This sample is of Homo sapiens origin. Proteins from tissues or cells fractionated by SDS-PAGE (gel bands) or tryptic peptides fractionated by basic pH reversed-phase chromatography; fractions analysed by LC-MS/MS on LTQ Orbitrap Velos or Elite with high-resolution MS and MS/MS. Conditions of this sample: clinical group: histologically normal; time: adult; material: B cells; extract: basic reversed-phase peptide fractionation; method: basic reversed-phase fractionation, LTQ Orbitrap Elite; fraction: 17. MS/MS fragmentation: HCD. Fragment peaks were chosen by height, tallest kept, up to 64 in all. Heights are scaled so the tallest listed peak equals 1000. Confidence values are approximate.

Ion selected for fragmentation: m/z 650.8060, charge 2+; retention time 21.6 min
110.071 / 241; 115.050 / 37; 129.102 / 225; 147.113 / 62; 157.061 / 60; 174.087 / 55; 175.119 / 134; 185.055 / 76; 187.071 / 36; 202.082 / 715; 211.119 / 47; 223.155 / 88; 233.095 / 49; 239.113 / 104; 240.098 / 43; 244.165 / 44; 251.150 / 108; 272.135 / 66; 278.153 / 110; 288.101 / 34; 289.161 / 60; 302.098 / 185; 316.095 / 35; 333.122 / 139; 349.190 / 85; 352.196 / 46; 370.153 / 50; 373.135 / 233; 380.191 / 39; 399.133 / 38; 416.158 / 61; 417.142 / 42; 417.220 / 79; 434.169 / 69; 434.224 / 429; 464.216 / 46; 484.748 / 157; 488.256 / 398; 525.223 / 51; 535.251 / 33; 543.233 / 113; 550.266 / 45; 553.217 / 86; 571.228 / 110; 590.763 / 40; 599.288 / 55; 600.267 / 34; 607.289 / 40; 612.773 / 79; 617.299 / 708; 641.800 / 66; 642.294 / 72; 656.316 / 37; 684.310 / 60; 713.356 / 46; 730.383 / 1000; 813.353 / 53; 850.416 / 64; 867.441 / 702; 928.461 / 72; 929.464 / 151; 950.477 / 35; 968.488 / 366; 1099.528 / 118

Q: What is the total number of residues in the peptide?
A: Number of residues: 11.

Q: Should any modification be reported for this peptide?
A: No modification to report.

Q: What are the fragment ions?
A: 175.119 [y1 +R] | 289.161 [y2 +N] | 417.220 [y3 +Q] | 488.256 [y4 +A] | 617.299 [y5 +E] | 730.383 [y6 +L] | 867.441 [y7 +H] | 434.224 [y7++] | 968.488 [y8 +T] | 484.748 [y8++] | 1099.528 [y9 +M] | 550.266 [y9++] | 607.289 [y10++ +N] | 202.082 [b2 +SN] | 333.122 [b3 +M] | 434.169 [b4 +T] | 571.228 [b5 +H] | 684.310 [b6 +L] | 813.353 [b7 +E] | 272.135 [y2-NH3] | 599.288 [y5-H2O] | 600.267 [y5-NH3] | 713.356 [y6-NH3] | 850.416 [y7-NH3] | 950.477 [y8-H2O] | 185.055 [b2-NH3] | 316.095 [b3-NH3] | 416.158 [b4-H2O] | 417.142 [b4-NH3] | 553.217 [b5-H2O] | 174.087 [a2] | 543.233 [a5] | 656.316 [a6] | 641.800 [prec-H2O++] | 642.294 [prec-NH3++] | 211.119 [internal-TH-CO] | 223.155 [internal-HL-CO] | 233.095 [internal-MT] | 239.113 [internal-TH] | 251.150 [internal-HL] | 352.196 [internal-THL] | 370.153 [internal-MTH] | 380.191 [internal-HLE] | 110.071 [immonium H]

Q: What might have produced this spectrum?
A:
#1 SNMTHLEAQNR, 99%

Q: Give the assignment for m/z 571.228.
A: Identity of m/z 571.228: b5 - the first 5 residues (SNMTH), charge 1+.